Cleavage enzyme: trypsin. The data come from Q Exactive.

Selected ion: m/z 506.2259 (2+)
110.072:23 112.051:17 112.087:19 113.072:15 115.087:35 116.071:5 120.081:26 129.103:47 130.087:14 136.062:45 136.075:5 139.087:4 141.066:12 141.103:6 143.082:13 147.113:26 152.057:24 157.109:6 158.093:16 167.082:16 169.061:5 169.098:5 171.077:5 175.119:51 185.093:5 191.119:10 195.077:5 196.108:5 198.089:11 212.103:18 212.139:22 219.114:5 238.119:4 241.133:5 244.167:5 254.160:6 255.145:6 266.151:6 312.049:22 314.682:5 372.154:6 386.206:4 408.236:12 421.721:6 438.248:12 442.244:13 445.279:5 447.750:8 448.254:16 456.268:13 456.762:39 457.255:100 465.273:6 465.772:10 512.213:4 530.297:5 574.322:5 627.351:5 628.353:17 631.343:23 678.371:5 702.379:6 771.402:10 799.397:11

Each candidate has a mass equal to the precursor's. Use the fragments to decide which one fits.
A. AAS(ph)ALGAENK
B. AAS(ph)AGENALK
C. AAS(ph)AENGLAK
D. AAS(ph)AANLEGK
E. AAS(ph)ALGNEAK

AAS(ph)AGENALK (B). b and y ions matched to peaks: 4 for A, 6 for B, 4 for C, 4 for D and 4 for E.

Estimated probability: 90%
Marked peaks: a2 115.09, y1-H2O 129.10, y1-NH3 130.09, b2 143.08, y1 147.11, b3-H3PO4 212.10, y8-H3PO4++ 386.21, y9-H3PO4++ 421.72, y4 445.28, y5 574.32, y6 631.34, y7 702.38, y8-H3PO4 771.40